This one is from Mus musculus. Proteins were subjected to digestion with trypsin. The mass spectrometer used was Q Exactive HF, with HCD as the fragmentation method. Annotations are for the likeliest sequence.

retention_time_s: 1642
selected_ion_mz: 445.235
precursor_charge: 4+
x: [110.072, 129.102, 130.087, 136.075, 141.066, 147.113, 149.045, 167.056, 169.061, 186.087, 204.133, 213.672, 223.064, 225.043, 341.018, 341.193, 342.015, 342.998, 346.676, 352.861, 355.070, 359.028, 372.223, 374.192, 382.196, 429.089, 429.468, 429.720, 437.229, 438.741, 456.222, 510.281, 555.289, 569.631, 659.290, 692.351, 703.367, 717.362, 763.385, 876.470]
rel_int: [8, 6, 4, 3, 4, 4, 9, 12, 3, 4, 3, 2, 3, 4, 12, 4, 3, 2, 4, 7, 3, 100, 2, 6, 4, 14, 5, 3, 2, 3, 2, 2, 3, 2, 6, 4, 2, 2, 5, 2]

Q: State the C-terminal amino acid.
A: Lysine, written K.

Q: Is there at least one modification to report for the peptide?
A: Yep: oxidation on M6.

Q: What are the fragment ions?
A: 147.113 = y1; 204.133 = y2; 341.193 = y3; 456.222 = y4; 555.289 = y5; 692.351 = y6; 346.676 = y6^2+; 763.385 = y7; 382.196 = y7^2+; 876.470 = y8; 438.741 = y8^2+; 569.631 = y15^3+; 186.087 = b2; 129.102 = y1-H2O; 130.087 = y1-NH3; 169.061 = b2-NH3; 110.072 = Imm-H

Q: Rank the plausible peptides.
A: ANIRNM[Oxidation]SVIAHVDHGK (0.99)